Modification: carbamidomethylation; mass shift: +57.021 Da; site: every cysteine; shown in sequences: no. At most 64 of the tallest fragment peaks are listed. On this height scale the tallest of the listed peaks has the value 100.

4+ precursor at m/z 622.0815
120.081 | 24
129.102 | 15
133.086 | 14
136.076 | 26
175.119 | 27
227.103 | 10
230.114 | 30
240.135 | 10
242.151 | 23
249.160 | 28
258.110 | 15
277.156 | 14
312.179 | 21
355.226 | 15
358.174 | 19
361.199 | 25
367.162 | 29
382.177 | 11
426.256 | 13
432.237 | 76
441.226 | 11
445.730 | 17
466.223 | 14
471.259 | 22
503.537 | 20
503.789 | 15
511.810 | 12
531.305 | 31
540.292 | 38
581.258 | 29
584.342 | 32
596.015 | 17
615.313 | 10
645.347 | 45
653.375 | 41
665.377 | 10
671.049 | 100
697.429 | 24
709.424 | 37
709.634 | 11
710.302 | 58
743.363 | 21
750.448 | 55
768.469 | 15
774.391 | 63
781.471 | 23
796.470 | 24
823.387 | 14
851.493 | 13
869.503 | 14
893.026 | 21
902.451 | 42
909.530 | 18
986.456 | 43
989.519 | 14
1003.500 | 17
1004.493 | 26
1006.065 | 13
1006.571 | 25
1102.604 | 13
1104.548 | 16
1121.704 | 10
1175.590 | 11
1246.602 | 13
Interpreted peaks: [(175.12, "y1+"), (230.11, "b2+"), (242.15, "internal QL"), (258.11, "internal QE"), (358.17, "b3+"), (361.20, "y2+"), (432.24, "y3+"), (471.26, "b4+"), (531.31, "y4+"), (584.34, "b5+"), (645.35, "y5+"), (697.43, "b6+"), (743.36, "y13-H2O++"), (750.45, "b7-H2O+"), (768.47, "b7+"), (774.39, "y6+"), (851.49, "b8-H2O+"), (869.50, "b8+"), (902.45, "y7+"), (1003.50, "y8+"), (1104.55, "y9+"), (1175.59, "y10+")]
Peptide call: TQQLLLATLQEAATTQENVAWR - high, 99%
Modifications: none; Bond coverage: 17 of 21; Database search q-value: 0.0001; From protein: Ubiquinol-cytochrome-c reductase complex assembly factor 3 (UQCC3, Q6UW78); Position in protein: 56-77; Measured neutral mass: 2484.297 Da
Apparently also in the isolation window: LYPPGDVDEIPEWVHQLVIQKLVEHR [z=5] - b2+ 277.16, y2+ 312.18, y4+ 540.29, y5+ 653.38, y6+ 781.47, y7+ 909.53, b9+ 986.46

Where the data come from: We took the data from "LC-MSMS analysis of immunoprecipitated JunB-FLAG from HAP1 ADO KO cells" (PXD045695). The sample comes from Homo sapiens. Sample conditions: strain: HAP1; material: cells; genotype: ADO knockout, transfected with JUNB-FLAG plasmid; health: chronic myelogenous leukemia derived cell line; treatment: non-targeting control siRNA; dose: 25 nM siRNA; medium: IMDM; extract: JUNB-FLAG immunoprecipitation (Flag-Trap), Arg-C digest. Fragmentation was carried out by HCD, with Orbitrap Eclipse as the instrument.